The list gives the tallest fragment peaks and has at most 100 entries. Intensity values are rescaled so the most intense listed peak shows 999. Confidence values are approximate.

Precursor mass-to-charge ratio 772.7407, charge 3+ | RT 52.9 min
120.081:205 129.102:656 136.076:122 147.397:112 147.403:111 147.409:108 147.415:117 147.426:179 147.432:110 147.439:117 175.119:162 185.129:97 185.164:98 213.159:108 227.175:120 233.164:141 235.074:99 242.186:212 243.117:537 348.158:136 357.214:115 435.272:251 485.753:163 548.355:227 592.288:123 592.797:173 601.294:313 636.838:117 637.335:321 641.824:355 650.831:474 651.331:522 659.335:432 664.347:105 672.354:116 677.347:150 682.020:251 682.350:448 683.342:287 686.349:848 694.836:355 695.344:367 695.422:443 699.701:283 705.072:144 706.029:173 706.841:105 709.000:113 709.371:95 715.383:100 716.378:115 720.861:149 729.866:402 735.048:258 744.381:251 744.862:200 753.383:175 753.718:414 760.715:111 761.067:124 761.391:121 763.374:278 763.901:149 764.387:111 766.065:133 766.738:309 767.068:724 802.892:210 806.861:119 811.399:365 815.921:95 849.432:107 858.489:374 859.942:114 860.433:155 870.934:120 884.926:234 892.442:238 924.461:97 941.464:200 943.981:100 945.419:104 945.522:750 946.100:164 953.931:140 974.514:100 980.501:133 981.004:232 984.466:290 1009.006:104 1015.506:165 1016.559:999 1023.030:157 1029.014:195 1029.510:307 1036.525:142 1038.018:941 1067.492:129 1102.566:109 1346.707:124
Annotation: 175.119 y1, 435.272 y3, 548.355 y4, 695.422 y5, 858.489 y6, 945.522 y7, 1016.559 y8, 1346.707 y12, 815.921 y14++, 980.501 y17++, 1038.018 y18++, 735.048 y19+++, 242.186 b2, 357.214 b3, 485.753 b8++, 601.294 b11++, 650.831 b12++, 686.349 b13++, 729.866 b14++, 811.399 b15++, 884.926 b16++, 941.464 b17++, 636.838 y11-NH3++, 1029.014 y18-H2O++, 1029.510 y18-NH3++, 592.288 b11-H2O++, 641.824 b12-H2O++, 677.347 b13-H2O++, 720.861 b14-H2O++, 802.892 b15-NH3++, 766.738 prec-H2O+++, 767.068 prec-NH3+++, 120.081 imm F, 136.076 imm Y, 651.331 b12++ isotope, 981.004 y17++ isotope
First choice: IKDIESHFGSSVASYFIFLR - confident, 99%
Mods: none
Calculated monoisotopic mass: 2315.1950 Da
Mass error: +2.3 ppm
Intensity explained: 51%
Bond coverage: 13 of 19
Measured neutral mass: 2315.200 Da

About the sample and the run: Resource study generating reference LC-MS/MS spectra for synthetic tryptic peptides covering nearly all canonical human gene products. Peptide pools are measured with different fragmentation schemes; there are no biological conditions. Conditions of this sample: run type: standard. Fragmentation: HCD. Source: synthetic peptides.